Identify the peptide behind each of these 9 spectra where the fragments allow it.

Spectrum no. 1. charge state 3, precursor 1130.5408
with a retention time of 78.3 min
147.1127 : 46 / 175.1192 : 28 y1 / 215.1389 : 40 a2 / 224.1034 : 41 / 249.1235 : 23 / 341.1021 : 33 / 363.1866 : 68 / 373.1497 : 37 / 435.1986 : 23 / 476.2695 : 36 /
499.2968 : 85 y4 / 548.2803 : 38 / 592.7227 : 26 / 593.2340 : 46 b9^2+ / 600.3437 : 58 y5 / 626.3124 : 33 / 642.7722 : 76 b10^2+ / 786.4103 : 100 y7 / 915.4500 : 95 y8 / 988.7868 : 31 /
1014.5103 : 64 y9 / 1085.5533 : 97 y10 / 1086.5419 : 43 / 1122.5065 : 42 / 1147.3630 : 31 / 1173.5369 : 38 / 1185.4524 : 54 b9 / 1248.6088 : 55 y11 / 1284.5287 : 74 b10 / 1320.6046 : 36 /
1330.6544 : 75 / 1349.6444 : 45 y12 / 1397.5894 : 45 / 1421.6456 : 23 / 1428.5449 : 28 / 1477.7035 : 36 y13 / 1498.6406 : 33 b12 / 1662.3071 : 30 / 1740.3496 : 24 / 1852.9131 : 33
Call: EIVHC[+57.0215]C[+57.0215]EEQVLTLATEQTYAVEGETPINR, probability 0.90
PTMs: carbamidomethylation on C5 and carbamidomethylation on C6
Bond coverage: 13 of 28
Protein: Popeye domain-containing protein 2 (POPDC2, Q9HBU9)
Measured neutral mass: 3388.601 Da

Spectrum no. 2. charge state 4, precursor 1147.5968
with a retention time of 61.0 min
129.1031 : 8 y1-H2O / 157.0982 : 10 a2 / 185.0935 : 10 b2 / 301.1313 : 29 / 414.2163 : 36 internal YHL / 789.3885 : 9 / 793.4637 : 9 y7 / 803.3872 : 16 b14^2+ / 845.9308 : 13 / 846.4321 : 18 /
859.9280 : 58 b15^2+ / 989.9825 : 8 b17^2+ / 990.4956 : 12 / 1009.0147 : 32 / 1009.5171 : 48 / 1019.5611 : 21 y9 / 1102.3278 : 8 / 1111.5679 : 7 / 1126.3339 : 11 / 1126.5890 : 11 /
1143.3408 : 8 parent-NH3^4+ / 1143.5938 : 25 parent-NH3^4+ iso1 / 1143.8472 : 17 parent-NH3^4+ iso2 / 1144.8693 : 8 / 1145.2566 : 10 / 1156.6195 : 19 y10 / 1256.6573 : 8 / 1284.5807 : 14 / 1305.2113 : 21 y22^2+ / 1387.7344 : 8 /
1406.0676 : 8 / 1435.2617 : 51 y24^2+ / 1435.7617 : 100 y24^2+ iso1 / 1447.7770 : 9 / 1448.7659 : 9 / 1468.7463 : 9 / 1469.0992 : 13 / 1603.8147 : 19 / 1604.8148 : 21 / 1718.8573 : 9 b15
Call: SPSTGLYDNLEKYHLPYPEAIFEISYFKKHPEPFFALAK, probability 0.60
Measured neutral mass: 4586.358 Da

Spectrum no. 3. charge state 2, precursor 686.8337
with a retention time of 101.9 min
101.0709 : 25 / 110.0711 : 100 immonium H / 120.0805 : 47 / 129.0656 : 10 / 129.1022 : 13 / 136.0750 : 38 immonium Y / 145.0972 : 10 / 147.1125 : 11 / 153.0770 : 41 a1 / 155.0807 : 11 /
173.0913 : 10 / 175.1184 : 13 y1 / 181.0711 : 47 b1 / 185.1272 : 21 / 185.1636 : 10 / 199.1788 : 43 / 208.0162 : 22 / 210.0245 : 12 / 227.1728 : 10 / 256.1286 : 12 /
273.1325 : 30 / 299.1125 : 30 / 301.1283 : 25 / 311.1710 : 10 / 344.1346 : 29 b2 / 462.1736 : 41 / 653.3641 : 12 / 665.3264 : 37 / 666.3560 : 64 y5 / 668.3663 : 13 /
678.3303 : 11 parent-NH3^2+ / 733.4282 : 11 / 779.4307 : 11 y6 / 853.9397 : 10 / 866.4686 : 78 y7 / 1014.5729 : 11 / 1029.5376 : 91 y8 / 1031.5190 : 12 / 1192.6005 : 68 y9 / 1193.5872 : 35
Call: [+43.0058]-HYYSITINYR, probability 0.99
PTMs: carbamylation on the N-terminus
Bond coverage: 6 of 9
Protein: 26S proteasome non-ATPase regulatory subunit 14 (PSMD14, O00487)
Measured neutral mass: 1371.653 Da

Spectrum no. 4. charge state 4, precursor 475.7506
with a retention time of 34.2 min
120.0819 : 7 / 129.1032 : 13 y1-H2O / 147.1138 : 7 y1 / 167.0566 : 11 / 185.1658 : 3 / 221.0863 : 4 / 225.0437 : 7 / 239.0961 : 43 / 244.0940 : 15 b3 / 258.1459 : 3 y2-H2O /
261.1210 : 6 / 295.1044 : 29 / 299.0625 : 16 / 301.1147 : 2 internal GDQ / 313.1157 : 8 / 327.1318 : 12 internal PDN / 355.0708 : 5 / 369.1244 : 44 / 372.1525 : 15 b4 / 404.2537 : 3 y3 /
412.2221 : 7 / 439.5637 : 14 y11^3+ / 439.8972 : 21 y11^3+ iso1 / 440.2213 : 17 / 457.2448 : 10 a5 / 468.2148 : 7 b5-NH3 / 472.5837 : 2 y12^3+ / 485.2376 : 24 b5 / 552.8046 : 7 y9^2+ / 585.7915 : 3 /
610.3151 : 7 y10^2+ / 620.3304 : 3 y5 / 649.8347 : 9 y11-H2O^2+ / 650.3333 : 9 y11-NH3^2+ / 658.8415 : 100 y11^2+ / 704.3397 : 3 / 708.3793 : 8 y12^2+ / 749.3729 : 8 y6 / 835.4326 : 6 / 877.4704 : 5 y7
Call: AGDQLVPDNLKETDKEK, probability 0.99
PTMs: none
Bond coverage: 11 of 16
Protein: Rab3 GTPase-activating protein catalytic subunit (RAB3GAP1, Q15042)
Measured neutral mass: 1898.973 Da

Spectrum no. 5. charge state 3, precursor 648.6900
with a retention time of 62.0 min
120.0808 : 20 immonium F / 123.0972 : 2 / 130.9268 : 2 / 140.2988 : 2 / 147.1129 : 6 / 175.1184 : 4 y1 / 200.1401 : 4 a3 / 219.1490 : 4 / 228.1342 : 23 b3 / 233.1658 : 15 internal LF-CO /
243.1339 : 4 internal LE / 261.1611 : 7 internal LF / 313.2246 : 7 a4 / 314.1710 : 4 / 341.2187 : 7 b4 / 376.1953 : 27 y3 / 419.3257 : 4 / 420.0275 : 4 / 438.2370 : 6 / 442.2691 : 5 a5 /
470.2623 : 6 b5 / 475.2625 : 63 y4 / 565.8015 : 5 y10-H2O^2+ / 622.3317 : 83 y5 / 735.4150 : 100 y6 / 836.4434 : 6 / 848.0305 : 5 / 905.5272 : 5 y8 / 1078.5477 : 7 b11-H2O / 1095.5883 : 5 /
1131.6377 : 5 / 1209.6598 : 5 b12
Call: GGLLEVNLQN[+0.9840]GILFVNSR, probability 0.70; GGLLEVN[+0.9840]LQNGILFVNSR, probability 0.15; GGLLEVNLQ[+0.9840]NGILFVNSR, probability 0.10
Too few site-determining ions to place the modification firmly.
Protein: Protocadherin alpha-4 (PCDHA4, Q9UN74)
Measured neutral mass: 1943.048 Da

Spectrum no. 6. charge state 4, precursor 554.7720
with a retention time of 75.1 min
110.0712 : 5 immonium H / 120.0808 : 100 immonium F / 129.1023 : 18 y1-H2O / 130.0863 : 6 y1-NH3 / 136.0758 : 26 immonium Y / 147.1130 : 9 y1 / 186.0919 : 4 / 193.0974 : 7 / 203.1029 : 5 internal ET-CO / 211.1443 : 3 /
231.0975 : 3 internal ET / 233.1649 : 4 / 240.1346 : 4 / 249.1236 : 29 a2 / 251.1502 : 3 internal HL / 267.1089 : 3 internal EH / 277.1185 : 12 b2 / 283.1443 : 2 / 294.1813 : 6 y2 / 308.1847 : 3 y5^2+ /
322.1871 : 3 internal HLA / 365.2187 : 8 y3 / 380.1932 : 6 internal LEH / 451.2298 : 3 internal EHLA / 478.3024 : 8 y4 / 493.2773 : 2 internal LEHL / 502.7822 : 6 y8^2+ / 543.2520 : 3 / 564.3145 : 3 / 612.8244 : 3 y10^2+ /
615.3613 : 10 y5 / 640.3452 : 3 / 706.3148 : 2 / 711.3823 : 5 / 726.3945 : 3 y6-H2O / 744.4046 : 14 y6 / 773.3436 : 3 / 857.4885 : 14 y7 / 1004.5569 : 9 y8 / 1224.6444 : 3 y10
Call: FETEKNN[+0.9840]GAGYFLEHLAFK, probability 0.80; FETEKN[+0.9840]NGAGYFLEHLAFK, probability 0.15
Too few site-determining ions to place the modification firmly.
Protein: Cytochrome b-c1 complex subunit 1, mitochondrial (UQCRC1, P31930)
Measured neutral mass: 2215.059 Da

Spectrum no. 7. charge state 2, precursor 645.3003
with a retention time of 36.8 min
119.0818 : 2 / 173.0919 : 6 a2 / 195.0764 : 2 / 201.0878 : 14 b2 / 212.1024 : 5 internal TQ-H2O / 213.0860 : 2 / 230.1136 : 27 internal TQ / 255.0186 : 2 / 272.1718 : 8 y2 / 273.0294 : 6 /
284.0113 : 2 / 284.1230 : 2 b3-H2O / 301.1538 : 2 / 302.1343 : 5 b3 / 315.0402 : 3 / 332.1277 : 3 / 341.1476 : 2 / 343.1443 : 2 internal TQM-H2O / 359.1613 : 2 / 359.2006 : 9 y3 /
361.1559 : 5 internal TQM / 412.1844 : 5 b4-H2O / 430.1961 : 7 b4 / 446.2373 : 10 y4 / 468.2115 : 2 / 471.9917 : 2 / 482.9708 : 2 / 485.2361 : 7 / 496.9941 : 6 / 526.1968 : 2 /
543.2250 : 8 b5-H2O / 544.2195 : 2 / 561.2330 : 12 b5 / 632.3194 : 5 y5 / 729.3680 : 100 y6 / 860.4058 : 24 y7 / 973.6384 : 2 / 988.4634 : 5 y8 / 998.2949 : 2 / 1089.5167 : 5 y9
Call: AETQMPWSSPR, probability 0.99
PTMs: none
Bond coverage: 8 of 10
Protein: Zinc finger protein 786 (ZNF786, Q8N393)
Measured neutral mass: 1288.586 Da

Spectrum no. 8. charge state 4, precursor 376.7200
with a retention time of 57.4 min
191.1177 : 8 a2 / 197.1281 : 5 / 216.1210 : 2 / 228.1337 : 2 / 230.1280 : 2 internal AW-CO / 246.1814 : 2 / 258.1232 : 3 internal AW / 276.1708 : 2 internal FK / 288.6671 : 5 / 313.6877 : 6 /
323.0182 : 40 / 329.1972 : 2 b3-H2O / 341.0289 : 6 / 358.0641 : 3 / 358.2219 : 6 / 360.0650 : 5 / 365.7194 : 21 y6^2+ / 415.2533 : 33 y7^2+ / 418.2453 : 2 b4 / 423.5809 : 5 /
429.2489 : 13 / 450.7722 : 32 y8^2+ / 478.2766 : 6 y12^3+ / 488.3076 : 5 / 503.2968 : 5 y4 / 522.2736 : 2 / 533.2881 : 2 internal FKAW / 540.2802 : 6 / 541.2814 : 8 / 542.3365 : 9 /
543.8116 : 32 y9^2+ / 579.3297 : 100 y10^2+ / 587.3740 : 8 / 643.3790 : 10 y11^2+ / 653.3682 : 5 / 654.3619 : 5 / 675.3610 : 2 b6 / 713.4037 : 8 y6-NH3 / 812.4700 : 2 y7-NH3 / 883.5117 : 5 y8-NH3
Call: AFKAWAVARLSQR, probability 0.99
PTMs: none
Bond coverage: 8 of 12
Protein: Albumin (ALB, P02768)
Measured neutral mass: 1502.851 Da

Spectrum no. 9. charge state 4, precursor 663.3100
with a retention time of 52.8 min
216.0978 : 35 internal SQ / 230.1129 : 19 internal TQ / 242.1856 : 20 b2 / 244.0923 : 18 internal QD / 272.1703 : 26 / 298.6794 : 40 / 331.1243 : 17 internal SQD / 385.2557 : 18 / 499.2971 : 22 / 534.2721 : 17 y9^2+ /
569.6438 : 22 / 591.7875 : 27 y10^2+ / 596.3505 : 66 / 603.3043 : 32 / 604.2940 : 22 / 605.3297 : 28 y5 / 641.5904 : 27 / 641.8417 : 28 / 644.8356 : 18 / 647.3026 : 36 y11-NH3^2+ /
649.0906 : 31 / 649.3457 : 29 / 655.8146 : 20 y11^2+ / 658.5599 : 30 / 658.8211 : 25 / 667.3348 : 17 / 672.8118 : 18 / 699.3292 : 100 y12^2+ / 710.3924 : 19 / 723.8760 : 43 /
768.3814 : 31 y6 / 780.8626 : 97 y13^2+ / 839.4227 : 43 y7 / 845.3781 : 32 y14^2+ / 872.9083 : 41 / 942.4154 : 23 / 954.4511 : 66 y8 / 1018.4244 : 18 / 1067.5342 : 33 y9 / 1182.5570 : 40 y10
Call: LKTQFNNN[+0.9840]EYSQDLDAYNTKDK, probability 0.30; LKTQFN[+0.9840]NNEYSQDLDAYNTKDK, probability 0.25; LKTQFNN[+0.9840]NEYSQDLDAYNTKDK, probability 0.20; LKTQ[+0.9840]FNNNEYSQDLDAYNTKDK, probability 0.15
Too few site-determining ions to place the modification firmly.
Protein: Apolipoprotein B-100 (APOB, P04114)
Measured neutral mass: 2649.211 Da

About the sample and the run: Sample from Homo sapiens. Enzymatic digestion was performed using trypsin. Fragmentation method: HCD.